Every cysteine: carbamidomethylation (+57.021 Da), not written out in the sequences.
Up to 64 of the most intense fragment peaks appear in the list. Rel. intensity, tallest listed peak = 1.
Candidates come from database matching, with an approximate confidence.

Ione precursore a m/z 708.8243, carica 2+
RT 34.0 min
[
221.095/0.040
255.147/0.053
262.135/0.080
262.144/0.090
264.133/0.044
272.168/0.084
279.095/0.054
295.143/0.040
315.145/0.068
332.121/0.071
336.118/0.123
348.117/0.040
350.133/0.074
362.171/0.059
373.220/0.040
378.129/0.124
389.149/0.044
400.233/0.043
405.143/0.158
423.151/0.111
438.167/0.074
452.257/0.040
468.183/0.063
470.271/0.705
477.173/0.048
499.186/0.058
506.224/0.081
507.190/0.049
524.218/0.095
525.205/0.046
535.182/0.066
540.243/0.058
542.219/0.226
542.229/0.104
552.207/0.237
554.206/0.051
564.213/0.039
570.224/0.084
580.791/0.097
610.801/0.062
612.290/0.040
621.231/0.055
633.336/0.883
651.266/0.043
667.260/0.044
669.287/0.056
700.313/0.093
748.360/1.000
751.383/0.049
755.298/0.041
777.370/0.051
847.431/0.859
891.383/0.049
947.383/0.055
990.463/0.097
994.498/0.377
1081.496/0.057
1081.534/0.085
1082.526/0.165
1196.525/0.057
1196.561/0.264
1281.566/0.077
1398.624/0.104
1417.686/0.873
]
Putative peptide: GYDSFVDYPTPR 0.99
Mods: none
Formula: C65H89N15O21
Calculated monoisotopic mass: 1415.6357 Da
Cleavages seen: 9 of 11
Source protein: Cytochrome b (CCNA_00506, A0A0H3C607)
Protein positions: 27-38
Protein's organism: Caulobacter vibrioides
Peak assignments:
[
221.095/0.040 [b2]
255.147/0.053 [y2-NH3]
262.135/0.080 [?]
262.144/0.090 [?]
264.133/0.044 [?]
272.168/0.084 [y2]
279.095/0.054 [int YD]
295.143/0.040 [?]
315.145/0.068 [?]
332.121/0.071 [int DSF-H2O]
336.118/0.123 [b3]
348.117/0.040 [?]
350.133/0.074 [int DSF]
362.171/0.059 [int FVD]
373.220/0.040 [y3]
378.129/0.124 [?]
389.149/0.044 [?]
400.233/0.043 [?]
405.143/0.158 [b4-H2O]
423.151/0.111 [b4]
438.167/0.074 [?]
452.257/0.040 [y4-H2O]
468.183/0.063 [?]
470.271/0.705 [y4]
477.173/0.048 [?]
499.186/0.058 [?]
506.224/0.081 [?]
507.190/0.049 [?]
524.218/0.095 [?]
525.205/0.046 [?]
535.182/0.066 [?]
540.243/0.058 [?]
542.219/0.226 [?]
542.229/0.104 [a5]
552.207/0.237 [b5-H2O]
554.206/0.051 [?]
564.213/0.039 [?]
570.224/0.084 [b5]
580.791/0.097 [?]
610.801/0.062 [?]
612.290/0.040 [?]
621.231/0.055 [?]
633.336/0.883 [y5]
651.266/0.043 [?]
667.260/0.044 [?]
669.287/0.056 [b6]
700.313/0.093 [prec-NH3²⁺]
748.360/1.000 [y6]
751.383/0.049 [?]
755.298/0.041 [?]
777.370/0.051 [?]
847.431/0.859 [y7]
891.383/0.049 [?]
947.383/0.055 [b8]
990.463/0.097 [?]
994.498/0.377 [y8]
1081.496/0.057 [?]
1081.534/0.085 [y9]
1082.526/0.165 [?]
1196.525/0.057 [?]
1196.561/0.264 [y10]
1281.566/0.077 [?]
1398.624/0.104 [?]
1417.686/0.873 [?]
]

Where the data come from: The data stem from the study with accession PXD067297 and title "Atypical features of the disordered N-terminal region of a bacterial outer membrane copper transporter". The material is from Caulobacter vibrioides NA1000. Experimental condition: strain: NA1000; medium: PYE. Proteins were proteolysed with trypsin. Analysis was carried out on timsTOF Pro.